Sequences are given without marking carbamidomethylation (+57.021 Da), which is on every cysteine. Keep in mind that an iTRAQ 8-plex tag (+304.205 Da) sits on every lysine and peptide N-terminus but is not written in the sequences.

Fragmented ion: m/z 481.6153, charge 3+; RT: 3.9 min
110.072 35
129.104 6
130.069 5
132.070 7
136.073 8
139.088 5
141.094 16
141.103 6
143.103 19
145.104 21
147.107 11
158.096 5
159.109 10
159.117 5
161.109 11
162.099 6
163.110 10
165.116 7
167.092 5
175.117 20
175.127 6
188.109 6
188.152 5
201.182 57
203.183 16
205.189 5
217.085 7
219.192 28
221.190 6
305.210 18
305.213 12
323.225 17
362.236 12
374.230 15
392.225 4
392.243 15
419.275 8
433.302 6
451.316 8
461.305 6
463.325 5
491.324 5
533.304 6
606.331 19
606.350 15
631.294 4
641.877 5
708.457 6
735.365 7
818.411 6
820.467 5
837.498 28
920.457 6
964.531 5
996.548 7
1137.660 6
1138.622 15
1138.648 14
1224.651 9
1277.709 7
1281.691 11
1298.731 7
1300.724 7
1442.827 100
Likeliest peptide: SVDETKR
Match probability: 90%
Mods: only the fixed ones
Monoisotopic mass: 1441.8350 Da
Fragment assignments:
175.117  y1+
305.210  whole tag
392.243  b1+
606.331  b3+
708.457  y3+
818.411  b5-H2O+
820.467  y4-NH3+
837.498  y4+
1442.827  p+

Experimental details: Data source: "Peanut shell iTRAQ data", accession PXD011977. Organism: Arachis hypogaea. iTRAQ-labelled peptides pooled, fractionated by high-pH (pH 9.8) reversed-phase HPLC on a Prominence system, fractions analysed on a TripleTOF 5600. The sample: run type: fraction series; material: shell; extract: high-pH reversed-phase peptide fraction; itraq channels: mixed treatment conditions. Protease for the digest: trypsin. The experiment used TripleTOF 5600 as its mass spectrometer.